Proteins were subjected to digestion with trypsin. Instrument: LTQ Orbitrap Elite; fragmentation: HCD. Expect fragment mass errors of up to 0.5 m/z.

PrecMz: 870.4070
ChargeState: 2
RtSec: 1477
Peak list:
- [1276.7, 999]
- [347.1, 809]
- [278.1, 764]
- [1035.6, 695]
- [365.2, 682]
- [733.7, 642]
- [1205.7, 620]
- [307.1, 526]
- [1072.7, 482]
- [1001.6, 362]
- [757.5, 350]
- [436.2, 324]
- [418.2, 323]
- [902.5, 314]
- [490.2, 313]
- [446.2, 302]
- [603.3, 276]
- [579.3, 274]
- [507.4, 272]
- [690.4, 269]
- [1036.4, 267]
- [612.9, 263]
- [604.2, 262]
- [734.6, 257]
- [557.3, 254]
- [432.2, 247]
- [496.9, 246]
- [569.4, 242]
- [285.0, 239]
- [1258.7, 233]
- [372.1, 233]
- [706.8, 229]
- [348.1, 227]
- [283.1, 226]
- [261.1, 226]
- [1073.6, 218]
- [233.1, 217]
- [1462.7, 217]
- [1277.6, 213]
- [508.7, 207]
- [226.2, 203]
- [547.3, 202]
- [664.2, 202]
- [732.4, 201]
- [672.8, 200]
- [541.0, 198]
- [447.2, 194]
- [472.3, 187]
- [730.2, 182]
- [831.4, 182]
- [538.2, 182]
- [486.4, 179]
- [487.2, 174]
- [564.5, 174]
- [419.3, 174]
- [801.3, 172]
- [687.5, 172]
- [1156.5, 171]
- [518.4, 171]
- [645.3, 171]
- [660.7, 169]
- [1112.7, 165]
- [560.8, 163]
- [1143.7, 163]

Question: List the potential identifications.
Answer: YNSVAGITDESGNKVAD (confident)

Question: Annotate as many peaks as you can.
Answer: [(432.2, "y4"), (603.3, "y6"), (690.4, "y7"), (1035.6, "y10"), (1205.7, "y12"), (1276.7, "y13"), (1462.7, "y15"), (278.1, "b2"), (365.2, "b3"), (1258.7, "y13-H2O"), (261.1, "b2-NH3"), (347.1, "b3-H2O"), (446.2, "b4-H2O"), (687.5, "b7-H2O"), (507.4, "a5"), (518.4, "b5-NH3 or y10^2"), (1036.4, "y10+i"), (1277.6, "y13+i")]

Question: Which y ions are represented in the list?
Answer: y4, y6, y7, y10, y12, y13 and y15.